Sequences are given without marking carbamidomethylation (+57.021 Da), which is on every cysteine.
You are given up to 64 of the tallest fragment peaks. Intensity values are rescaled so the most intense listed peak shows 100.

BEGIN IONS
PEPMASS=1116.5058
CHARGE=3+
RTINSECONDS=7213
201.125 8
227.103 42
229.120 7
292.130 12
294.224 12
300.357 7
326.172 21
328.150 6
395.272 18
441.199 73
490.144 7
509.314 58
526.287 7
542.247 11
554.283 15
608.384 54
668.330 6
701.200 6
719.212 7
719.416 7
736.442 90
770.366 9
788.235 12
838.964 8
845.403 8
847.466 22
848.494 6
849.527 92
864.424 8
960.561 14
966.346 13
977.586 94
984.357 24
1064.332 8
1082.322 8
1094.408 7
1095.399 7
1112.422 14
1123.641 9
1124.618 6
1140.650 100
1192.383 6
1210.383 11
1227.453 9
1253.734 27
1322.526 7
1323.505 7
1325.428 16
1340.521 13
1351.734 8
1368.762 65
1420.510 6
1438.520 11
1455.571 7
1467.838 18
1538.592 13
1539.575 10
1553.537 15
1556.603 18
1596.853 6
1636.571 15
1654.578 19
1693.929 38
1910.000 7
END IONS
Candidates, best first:
1. GSDDDGGDS[+79.9663]PVQDIDTPEVDLYQLQVNTLR[+6.0201] (confidence 0.99)
Mods: phosphorylation on S9 and a heavy SILAC label on R30; Formula: C130[13C]6H214N37O59P; Share of listed intensity explained: 86%; Backbone bonds with an ion: 18 of 29; Organism: Homo sapiens; Precursor neutral mass: 3346.496 Da
Labelled peaks: int(DI-28) = 201.125 | int(PE) = 227.103 | int(DI) = 229.120 | int(YQ) = 292.130 | y2 = 294.224 | int(PEV) = 326.172 | int(TPE) = 328.150 | y3 = 395.272 | int(PEVD) = 441.199 | b5 = 490.144 | y4 = 509.314 | int(PEVDL) = 554.283 | y5 = 608.384 | int(PVQDID) = 668.330 | b8-18 = 701.200 | b8 = 719.212 | y6-17 = 719.416 | y6 = 736.442 | b9-98 = 788.235 | y14(2+) = 847.466 | y7 = 849.527 | y8-17 = 960.561 | y8 = 977.586 | b11-98 = 984.357 | b11-18 = 1064.332 | b12-98 = 1112.422 | y9 = 1140.650 | b12-18 = 1192.383 | b12 = 1210.383 | b13-98 = 1227.453 | y10 = 1253.734 | b13 = 1325.428 | b14-98 = 1340.521 | y11-17 = 1351.734 | y11 = 1368.762 | y12 = 1467.838 | b15 = 1553.537 | b16-98 = 1556.603 | b16-18 = 1636.571 | b16 = 1654.578 | y14 = 1693.929 | y16 = 1910.000

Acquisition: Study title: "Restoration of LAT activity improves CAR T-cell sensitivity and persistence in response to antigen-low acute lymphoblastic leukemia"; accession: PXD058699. Origin (species): Homo sapiens. Sample conditions: strain: Jurkat (CD22BBz CAR clone) co-incubated with NALM6; material: cells; time: 15 min co-incubation; extract: phosphopeptides (TiO2 and Fe-NTA enrichment); fraction: high pH fraction 6. The protease used was trypsin. Spectra were acquired by HCD fragmentation; the instrument was Q Exactive HF-X.